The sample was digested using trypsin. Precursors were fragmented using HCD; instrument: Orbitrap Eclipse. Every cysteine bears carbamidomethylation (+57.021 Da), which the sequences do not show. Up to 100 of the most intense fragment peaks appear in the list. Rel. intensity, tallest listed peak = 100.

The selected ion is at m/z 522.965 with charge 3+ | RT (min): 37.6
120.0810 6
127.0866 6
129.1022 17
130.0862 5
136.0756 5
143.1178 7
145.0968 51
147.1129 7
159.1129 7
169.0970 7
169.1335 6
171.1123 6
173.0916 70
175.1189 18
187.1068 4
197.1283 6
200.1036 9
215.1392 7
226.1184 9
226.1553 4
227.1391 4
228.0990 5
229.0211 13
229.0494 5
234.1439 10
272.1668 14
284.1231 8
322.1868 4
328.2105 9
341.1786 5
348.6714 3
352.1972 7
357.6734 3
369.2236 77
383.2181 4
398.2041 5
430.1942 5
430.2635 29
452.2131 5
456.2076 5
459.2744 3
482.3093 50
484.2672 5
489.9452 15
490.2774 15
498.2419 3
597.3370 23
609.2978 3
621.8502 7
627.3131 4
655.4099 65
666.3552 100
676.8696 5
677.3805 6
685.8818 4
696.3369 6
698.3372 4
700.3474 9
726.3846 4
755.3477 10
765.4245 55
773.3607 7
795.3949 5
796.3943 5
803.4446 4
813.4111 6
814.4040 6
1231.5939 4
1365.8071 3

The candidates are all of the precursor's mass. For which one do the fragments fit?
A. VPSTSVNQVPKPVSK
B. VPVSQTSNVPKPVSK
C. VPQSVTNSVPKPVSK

C, that is, VPQSVTNSVPKPVSK. Per candidate, the matched b and y ions number 8 for A, 8 for B and 10 for C.

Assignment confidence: confident, 99%
Annotation: 129.1022: y1-H2O+ | 130.0862: y1-NH3+ | 147.1129: y1+ | 169.1335: a2+ | 197.1283: b2+ | 234.1439: y2+ | 328.2105: y6++ | 430.2635: y4+ | 489.9452: y14+++ | 490.2774: y14+++ 13C | 621.8502: y12++ | 655.4099: y6+ | 676.8696: y13-H2O++ | 677.3805: y13-NH3++ | 685.8818: y13++ | 726.3846: b7+ | 795.3949: b8-H2O+ | 796.3943: b8-NH3+ | 813.4111: b8+